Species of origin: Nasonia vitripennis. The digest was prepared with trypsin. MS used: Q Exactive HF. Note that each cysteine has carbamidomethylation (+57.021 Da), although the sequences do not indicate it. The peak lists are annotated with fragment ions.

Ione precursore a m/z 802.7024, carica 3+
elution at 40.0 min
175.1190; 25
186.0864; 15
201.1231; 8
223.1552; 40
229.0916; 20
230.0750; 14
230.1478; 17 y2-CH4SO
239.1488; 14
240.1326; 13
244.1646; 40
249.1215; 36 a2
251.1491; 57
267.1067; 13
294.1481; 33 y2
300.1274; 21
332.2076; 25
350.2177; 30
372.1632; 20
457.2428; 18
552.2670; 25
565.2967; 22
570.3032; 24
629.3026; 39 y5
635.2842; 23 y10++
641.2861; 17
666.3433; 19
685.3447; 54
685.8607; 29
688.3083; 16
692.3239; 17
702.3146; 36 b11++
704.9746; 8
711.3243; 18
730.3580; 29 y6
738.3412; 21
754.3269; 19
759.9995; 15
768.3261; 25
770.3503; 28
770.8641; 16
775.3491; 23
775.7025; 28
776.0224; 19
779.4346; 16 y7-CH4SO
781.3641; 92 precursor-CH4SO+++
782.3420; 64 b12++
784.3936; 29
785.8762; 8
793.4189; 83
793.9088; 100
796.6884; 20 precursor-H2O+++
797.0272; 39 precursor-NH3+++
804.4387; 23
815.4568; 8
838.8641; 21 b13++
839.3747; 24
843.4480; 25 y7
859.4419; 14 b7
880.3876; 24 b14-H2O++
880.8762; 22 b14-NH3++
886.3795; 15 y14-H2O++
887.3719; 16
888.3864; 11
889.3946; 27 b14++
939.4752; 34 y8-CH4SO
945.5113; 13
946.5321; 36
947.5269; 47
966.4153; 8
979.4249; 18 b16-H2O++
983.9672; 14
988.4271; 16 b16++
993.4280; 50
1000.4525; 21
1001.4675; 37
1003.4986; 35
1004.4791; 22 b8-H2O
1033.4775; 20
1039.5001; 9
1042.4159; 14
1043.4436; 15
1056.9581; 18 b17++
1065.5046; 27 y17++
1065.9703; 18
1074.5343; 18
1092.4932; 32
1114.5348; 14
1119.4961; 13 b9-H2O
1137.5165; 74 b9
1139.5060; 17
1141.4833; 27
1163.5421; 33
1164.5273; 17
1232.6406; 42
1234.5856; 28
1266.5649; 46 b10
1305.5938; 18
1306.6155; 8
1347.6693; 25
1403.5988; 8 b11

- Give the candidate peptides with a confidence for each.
  EFPSRIEYDEHCLTPTHM(+15.99)K (0.99)
Probably mixed in: NNAAAAVGEDGMETVR (2+), giving y1 175.1190, b2 229.0916, b3 300.1274, y9 993.4280, y10 1092.4932, y11 1163.5421